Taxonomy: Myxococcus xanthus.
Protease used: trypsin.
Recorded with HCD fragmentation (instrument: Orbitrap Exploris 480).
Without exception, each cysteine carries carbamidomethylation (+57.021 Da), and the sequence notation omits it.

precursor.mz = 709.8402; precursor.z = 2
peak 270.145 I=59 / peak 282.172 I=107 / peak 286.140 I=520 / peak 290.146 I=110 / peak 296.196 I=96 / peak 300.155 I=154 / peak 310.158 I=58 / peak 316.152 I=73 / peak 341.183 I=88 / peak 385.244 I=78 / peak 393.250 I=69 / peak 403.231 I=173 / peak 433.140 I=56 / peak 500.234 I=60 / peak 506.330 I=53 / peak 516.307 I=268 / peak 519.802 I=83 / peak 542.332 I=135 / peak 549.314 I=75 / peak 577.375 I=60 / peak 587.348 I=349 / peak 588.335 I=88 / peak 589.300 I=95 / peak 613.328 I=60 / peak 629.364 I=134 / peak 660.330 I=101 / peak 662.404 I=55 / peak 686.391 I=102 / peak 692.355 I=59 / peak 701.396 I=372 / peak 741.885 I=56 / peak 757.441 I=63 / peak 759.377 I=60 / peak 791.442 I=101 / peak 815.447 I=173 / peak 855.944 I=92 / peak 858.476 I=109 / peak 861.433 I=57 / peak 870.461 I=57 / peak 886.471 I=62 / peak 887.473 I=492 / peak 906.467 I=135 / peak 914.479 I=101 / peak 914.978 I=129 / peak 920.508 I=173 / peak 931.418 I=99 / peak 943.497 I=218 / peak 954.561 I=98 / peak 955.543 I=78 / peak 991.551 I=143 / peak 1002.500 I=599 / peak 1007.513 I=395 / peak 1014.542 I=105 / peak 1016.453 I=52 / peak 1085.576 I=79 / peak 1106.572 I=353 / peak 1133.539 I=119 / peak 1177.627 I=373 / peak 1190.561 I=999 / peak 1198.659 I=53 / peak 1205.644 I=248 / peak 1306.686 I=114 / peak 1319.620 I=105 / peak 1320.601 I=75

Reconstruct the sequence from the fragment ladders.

With a charge of 2+, the precursor at m/z 709.8402 amounts to 1417.666 Da as a neutral molecule.

y ions: C-terminus first, starting mass water plus a proton (19.018):
y2 290.146: +271.128 = a gap consistent with D + R
y3 403.231: +113.085 = L/I
y4 516.307: +113.076 = L/I
y5 587.348: +71.041 = A
y6 701.396: +114.048 = N
y7 887.473: +186.077 = W
y8 1002.500: +115.027 = D
y9 1133.539: +131.039 = M
y10 1190.561: +57.022 = G
y11 1319.620: +129.059 = E
Subtract the last y ion from the whole peptide (MH+): 99.05 = V

We read the b series from the N-terminus, starting from a proton (1.007):
b? 286.140: +285.133 = a gap consistent with E + R, or V + W
b? 1016.453: +730.313 = an unassigned stretch
How far from the last b ion to MH+ minus water? 384.21 = an unassigned stretch

What the steps support is VEGMDWNALL<271.128>; they leave the rest open. Any L could be I.

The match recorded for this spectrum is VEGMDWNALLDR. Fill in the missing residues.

DR weighs 271.128, for the gap of 271.128.
Whole peptide: calculated 1417.666 Da, measured 1417.666.

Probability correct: 99%
Ions assigned:
m/z 286.140: b(3)
m/z 290.146: y(2)
m/z 403.231: y(3)
m/z 433.140: int(EGMD)
m/z 516.307: y(4)
m/z 587.348: y(5)
m/z 701.396: y(6)
m/z 887.473: y(7)
m/z 1002.500: y(8)
m/z 1016.453: b(9)
m/z 1133.539: y(9)
m/z 1190.561: y(10)
m/z 1319.620: y(11)
Probably co-isolated: GDIACDTVVLAAGAWSPQVAK, charge 3, m/z 710.36; its peaks: y(5) 542.332, y(6) 629.364, b(9) 931.418, y(9) 943.497, y(10) 1014.542, y(11) 1085.576, y(12) 1198.659